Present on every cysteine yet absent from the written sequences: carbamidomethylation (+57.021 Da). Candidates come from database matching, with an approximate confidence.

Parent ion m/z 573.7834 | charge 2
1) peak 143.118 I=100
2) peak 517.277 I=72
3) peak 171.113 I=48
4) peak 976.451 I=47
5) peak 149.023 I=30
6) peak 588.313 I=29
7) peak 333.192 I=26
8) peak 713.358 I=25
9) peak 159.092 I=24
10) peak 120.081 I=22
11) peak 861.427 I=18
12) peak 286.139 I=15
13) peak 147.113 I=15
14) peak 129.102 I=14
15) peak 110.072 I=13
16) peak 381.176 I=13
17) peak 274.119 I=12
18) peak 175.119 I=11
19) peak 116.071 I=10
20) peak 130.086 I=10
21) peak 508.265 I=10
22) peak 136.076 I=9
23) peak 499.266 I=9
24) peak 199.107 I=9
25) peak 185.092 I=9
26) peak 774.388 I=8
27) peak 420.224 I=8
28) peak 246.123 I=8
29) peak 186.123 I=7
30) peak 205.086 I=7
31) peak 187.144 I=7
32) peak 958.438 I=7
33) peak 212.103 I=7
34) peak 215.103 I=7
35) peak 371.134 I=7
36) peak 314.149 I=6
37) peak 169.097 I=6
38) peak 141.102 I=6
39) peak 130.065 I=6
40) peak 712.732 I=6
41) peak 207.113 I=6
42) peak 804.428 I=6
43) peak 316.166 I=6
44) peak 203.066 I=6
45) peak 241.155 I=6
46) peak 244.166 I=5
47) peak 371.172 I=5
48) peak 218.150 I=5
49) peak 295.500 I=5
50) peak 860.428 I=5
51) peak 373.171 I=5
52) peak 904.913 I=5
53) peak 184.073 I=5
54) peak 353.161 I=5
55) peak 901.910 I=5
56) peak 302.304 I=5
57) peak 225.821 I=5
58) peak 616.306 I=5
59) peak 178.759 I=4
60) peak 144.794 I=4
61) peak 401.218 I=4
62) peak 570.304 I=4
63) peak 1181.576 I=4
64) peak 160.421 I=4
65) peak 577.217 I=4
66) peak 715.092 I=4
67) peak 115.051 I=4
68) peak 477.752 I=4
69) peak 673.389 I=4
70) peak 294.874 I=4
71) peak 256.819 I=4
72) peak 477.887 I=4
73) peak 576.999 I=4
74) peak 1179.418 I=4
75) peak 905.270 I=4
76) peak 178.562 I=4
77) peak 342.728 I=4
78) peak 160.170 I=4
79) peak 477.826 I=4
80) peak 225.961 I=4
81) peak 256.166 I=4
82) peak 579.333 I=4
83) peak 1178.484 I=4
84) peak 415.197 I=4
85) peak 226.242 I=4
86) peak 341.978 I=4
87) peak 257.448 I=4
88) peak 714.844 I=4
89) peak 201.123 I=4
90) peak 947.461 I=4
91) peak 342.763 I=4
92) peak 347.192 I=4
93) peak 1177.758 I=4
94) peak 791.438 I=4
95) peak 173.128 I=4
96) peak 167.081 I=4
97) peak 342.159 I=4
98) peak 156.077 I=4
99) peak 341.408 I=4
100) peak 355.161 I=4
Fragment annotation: {"y1-H2O": 129.10, "y1-NH3": 130.09, "int AP-CO": 141.10, "a2": 143.12, "y1": 147.11, "immonium W": 159.09, "int PS-H2O": 167.08, "int AP": 169.10, "b2": 171.11, "int PS": 185.09, "int DS": 203.07, "int VD": 215.10, "int SW-CO": 246.12, "int SW": 274.12, "b3": 286.14, "y2-NH3": 316.17, "y2": 333.19, "int PSW-H2O": 353.16, "b4-H2O": 355.16, "int PSW": 371.17, "b4": 373.17, "y3": 420.22, "y4-H2O": 499.27, "y4": 517.28, "y5-H2O": 570.30, "y5": 588.31, "y6": 774.39, "y7": 861.43, "y8-H2O": 958.44, "y8": 976.45}
Proposed sequence: AVDSWAPSWK
Confidence: 99%
Modified residues: none
Elemental formula: C54H75N13O15
Calculated monoisotopic mass: 1145.5506 Da
Precursor mass error: +1.5 ppm
Matched intensity: 56%
Bond coverage: 8 of 9
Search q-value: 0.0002
Protein match: Stress-responsive protein Ish1 (A0A0F7SJV2)
Location: 398-407
Precursor neutral mass: 1145.552 Da
Order not shown by the fragments: A1-V2

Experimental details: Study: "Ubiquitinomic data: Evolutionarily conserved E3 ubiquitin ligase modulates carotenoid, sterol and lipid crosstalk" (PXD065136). Taxon: Phaffia rhodozyma. Sample details: strain: CBS 6938; genotype: wild type; material: cells; time: 12 h culture; extract: K-ε-GG ubiquitin remnant peptide enrichment. Proteins were proteolysed with trypsin. For these measurements the instrument was Q Exactive HF-X and fragmentation was done by HCD.